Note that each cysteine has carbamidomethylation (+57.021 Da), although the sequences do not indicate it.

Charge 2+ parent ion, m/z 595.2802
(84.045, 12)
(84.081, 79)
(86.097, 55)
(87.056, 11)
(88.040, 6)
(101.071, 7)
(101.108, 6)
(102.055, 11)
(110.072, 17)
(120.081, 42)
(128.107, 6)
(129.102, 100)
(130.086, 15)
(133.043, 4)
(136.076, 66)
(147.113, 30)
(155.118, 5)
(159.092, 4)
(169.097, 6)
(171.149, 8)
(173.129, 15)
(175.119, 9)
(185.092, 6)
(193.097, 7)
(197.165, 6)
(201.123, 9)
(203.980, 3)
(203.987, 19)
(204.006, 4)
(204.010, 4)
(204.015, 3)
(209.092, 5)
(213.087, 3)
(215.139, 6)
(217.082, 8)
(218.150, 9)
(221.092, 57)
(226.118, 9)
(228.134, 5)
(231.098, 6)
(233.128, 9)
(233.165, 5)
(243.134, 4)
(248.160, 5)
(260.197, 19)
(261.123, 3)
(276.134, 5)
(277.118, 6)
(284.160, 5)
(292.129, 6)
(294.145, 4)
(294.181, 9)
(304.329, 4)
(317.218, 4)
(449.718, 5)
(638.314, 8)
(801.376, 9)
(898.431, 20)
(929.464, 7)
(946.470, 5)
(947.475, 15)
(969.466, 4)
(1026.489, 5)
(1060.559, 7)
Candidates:
- YGAPYNTEFK 0.99
Mods: none
Chemical formula: C56H76N12O17
Intensity explained: 60%
Bond coverage: 7 of 9
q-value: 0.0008
Order taken from the database: N6-E8
Fragment matches:
(84.045, 12) <imm(E-H2O)>
(84.081, 79) <imm(K-NH3)>
(86.097, 55) <unassigned>
(87.056, 11) <imm(N)>
(88.040, 6) <unassigned>
(101.071, 7) <unassigned>
(101.108, 6) <imm(K)>
(102.055, 11) <imm(E)>
(110.072, 17) <unassigned>
(120.081, 42) <imm(F)>
(128.107, 6) <unassigned>
(129.102, 100) <y1-H2O>
(130.086, 15) <y1-NH3>
(133.043, 4) <unassigned>
(136.076, 66) <imm(Y)>
(147.113, 30) <y1>
(155.118, 5) <unassigned>
(159.092, 4) <unassigned>
(169.097, 6) <unassigned>
(171.149, 8) <unassigned>
(173.129, 15) <unassigned>
(175.119, 9) <unassigned>
(185.092, 6) <unassigned>
(193.097, 7) <a2>
(197.165, 6) <unassigned>
(201.123, 9) <unassigned>
(203.980, 3) <unassigned>
(203.987, 19) <unassigned>
(204.006, 4) <unassigned>
(204.010, 4) <unassigned>
(204.015, 3) <unassigned>
(209.092, 5) <unassigned>
(213.087, 3) <unassigned>
(215.139, 6) <unassigned>
(217.082, 8) <unassigned>
(218.150, 9) <unassigned>
(221.092, 57) <b2>
(226.118, 9) <int GAP>
(228.134, 5) <unassigned>
(231.098, 6) <unassigned>
(233.128, 9) <unassigned>
(233.165, 5) <unassigned>
(243.134, 4) <unassigned>
(248.160, 5) <unassigned>
(260.197, 19) <unassigned>
(261.123, 3) <unassigned>
(276.134, 5) <unassigned>
(277.118, 6) <unassigned>
(284.160, 5) <unassigned>
(292.129, 6) <b3>
(294.145, 4) <unassigned>
(294.181, 9) <y2>
(304.329, 4) <unassigned>
(317.218, 4) <unassigned>
(449.718, 5) <y7++>
(638.314, 8) <y5>
(801.376, 9) <y6>
(898.431, 20) <y7>
(929.464, 7) <unassigned>
(946.470, 5) <unassigned>
(947.475, 15) <unassigned>
(969.466, 4) <y8>
(1026.489, 5) <y9>
(1060.559, 7) <unassigned>

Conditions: The digest was prepared with trypsin. Measurements were performed with Q Exactive as the instrument.